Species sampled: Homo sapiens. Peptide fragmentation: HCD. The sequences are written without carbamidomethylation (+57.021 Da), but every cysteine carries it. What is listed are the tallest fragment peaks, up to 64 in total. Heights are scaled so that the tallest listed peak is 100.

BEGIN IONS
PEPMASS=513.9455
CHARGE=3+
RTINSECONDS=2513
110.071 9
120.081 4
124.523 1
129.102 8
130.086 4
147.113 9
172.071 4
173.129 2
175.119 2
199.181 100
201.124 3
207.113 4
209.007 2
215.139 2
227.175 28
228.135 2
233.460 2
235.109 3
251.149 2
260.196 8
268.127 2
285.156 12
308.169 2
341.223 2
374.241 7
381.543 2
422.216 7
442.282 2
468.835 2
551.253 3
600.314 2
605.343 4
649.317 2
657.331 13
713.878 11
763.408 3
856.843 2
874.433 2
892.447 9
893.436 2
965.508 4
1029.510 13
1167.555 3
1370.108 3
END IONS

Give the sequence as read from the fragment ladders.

The precursor at m/z 513.9455, charge 3+, has a neutral mass of 1538.815 Da.

Reading the y ions from the C-terminus, with water plus a proton (19.018) as the start:
y1 147.113: +128.095 = K
y2 260.196: +113.083 = L/I
y3 374.241: +114.045 = N
y 763.408: +389.167 = a stretch of undetermined residues
y 892.447: +129.039 = E
y 1029.510: +137.063 = H
Remainder from the last y ion to MH+: 510.31 = a stretch of undetermined residues

b ions read from the N-terminal end; the starting point is a proton (1.007):
b2 227.175: +226.168 = maybe L/I + L/I
b3 341.223: +114.048 = N

Across the two ladders, b 341.223 to the complement of y 1029.510: 170.10 = a gap that fits A + V, or G + L/I (order open)

From these steps alone: [226.168]N[170.10]HE[389.167]NLK. Leu and Ile weigh the same, so both are written L.

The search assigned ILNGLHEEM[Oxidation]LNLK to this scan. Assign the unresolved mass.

IL accounts for the 226.168 gap (calc. 226.168).
GL accounts for the 170.10 gap (calc. 170.106).
EM[Oxidation]L accounts for the 389.167 gap (calc. 389.162).
The peptide's calculated mass is 1538.813 Da.

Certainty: confident, 99%
Peaks accounted for: 147.113: y1, 260.196: y2, 374.241: y3, 763.408: y6, 892.447: y7, 1029.510: y8, 600.314: y10^2+, 657.331: y11^2+, 713.878: y12^2+, 227.175: b2, 341.223: b3, 129.102: y1-H2O, 130.086: y1-NH3, 874.433: y7-H2O, 965.508: y8-CH4SO, 199.181: a2, 172.071: int NG, 228.135: int LN, 251.149: int LH, 285.156: int LNG, 422.216: int NGLH, 110.071: Imm-H